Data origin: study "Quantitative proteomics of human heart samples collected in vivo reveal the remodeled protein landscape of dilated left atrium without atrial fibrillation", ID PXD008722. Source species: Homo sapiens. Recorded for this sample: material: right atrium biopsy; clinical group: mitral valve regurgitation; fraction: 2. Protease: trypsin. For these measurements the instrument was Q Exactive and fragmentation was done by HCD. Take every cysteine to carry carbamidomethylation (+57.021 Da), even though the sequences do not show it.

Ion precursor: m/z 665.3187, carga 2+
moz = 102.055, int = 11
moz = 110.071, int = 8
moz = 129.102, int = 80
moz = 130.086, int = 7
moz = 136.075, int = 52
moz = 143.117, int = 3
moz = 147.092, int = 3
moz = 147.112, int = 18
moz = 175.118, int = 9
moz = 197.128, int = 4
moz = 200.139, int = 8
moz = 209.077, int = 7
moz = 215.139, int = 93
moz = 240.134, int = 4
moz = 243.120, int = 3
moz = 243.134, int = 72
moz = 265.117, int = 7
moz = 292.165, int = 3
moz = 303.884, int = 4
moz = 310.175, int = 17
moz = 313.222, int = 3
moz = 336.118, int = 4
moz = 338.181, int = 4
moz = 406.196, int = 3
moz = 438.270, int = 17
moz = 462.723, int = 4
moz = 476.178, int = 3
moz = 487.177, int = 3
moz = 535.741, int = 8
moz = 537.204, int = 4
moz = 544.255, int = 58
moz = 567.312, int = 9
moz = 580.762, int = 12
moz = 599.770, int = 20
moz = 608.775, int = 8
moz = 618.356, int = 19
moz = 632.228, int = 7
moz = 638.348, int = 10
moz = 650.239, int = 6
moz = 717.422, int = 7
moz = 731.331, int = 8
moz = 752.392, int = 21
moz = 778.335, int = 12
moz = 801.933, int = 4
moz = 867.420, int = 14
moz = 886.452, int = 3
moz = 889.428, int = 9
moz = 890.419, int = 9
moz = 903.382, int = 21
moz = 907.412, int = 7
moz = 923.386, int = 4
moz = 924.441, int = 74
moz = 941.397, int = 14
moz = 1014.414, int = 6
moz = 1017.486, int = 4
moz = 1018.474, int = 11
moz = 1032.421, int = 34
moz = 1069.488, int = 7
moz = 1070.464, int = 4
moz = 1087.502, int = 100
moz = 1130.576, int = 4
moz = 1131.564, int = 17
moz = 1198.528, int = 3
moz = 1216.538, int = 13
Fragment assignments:
ion	m/z
Imm-E	102.06
y1-H2O	129.10
y1-NH3	130.09
Imm-Y	136.08
y1	147.11
a2	215.14
b2	243.13
y2-H2O	292.17
y2	310.18
internal YGD	336.12
b3	406.20
y3	438.27
y8(2+)	462.72
y9-NH3(2+)	535.74
y9(2+)	544.26
y4	567.31
y10-H2O(2+)	599.77
y10(2+)	608.78
y5	638.35
y6	752.39
y7	867.42
y8-NH3	907.41
y8	924.44
y9-H2O	1069.49
y9	1087.50
y10-H2O	1198.53
y10	1216.54
Rank 1: LEYGDNAEKYK 99%
Modified residues: none
Molecular formula: C59H88N14O21
Calculated mass: 1328.6248 Da
Mass error: -1.5 ppm
Share of listed intensity explained: 71%
Backbone bonds with an ion: 10 of 10
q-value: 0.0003
Protein: RNA transcription, translation and transport factor protein (RTRAF, Q9Y224)
Observed mass: 1328.623 Da
Order not shown by the fragments: none